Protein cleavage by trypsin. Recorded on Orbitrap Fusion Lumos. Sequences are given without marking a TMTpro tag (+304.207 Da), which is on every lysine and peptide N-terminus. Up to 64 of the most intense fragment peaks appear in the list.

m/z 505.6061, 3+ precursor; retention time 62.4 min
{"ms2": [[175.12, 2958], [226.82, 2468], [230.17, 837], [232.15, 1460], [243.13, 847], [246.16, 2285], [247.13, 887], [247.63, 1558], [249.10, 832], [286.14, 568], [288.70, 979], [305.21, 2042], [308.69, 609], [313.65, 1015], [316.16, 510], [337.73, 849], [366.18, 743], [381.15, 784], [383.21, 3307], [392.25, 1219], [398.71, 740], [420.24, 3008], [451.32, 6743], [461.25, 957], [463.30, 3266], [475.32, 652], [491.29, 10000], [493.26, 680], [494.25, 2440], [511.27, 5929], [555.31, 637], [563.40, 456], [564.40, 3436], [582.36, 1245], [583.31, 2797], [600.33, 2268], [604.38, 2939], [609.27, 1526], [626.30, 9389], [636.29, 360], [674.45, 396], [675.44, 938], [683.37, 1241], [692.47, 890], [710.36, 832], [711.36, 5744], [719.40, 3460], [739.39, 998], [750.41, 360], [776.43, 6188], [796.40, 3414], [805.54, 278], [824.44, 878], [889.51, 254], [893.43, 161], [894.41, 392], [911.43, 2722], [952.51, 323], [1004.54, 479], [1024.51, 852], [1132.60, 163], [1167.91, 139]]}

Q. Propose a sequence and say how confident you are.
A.
1. WLN[Deamidated]GIDQHAR | confident

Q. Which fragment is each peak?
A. y1 175.12; y2 246.16; y4-NH3 2+ 247.63; int(LN[Deamidated]G) 286.14; cleaved tag 305.21; y5 2+ 313.65; int(DQH) 381.15; y3 383.21; y7 2+ 398.71; a1 463.30; b1 491.29; y4-H2O 493.26; y4-NH3 494.25; y4 511.27; b2 604.38; y5-NH3 609.27; y5 626.30; b3 719.40; y6 739.39; b4 776.43; y7 796.40; b5 889.51; y8-H2O 893.43; y8-NH3 894.41; y8 911.43; b6 1004.54; y9 1024.51; b7 1132.60

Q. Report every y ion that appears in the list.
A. y1, y2, y3, y4, y5, y6, y7, y8 and y9.